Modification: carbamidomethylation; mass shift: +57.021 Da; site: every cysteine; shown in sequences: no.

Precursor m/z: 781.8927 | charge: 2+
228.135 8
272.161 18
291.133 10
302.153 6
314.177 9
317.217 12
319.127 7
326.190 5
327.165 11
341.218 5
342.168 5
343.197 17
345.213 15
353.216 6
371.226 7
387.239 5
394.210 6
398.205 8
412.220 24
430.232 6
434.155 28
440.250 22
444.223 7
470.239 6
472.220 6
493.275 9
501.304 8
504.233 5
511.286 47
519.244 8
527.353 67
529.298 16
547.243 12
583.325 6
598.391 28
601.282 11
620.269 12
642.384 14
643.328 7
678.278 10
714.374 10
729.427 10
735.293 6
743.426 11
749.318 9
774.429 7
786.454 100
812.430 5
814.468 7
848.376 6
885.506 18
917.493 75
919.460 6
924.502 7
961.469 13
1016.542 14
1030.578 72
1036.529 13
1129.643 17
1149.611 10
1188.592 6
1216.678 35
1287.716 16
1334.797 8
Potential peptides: {"(+26)-YEDLMAAGIIDPTK": "85%", "something else": "15%"}
Modifications: an acetaldehyde adduct on the N-terminus
Calculated mass: 1561.7698 Da
Error: +0.7 ppm
Bond coverage: 7 of 13
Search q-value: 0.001
Measured neutral mass: 1561.771 Da
Order taken from the database: Y1-E2, G8-D11, P12-K14
Ion assignments:
m/z 345.213: y3+
m/z 743.426: y7+
m/z 814.468: y8+
m/z 885.506: y9+
m/z 1016.542: y10+
m/z 1129.643: y11+
m/z 319.127: b2+
m/z 434.155: b3+
m/z 547.243: b4+
m/z 678.278: b5+
m/z 749.318: b6+
m/z 291.133: a2+
m/z 519.244: a4+

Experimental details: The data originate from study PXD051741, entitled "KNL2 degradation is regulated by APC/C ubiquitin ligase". The biological source of the sample is Arabidopsis thaliana. Experimental condition: extract: IgG bead affinity purification, in-gel tryptic digest. Enzyme used for proteolysis: trypsin. These spectra were measured on maXis.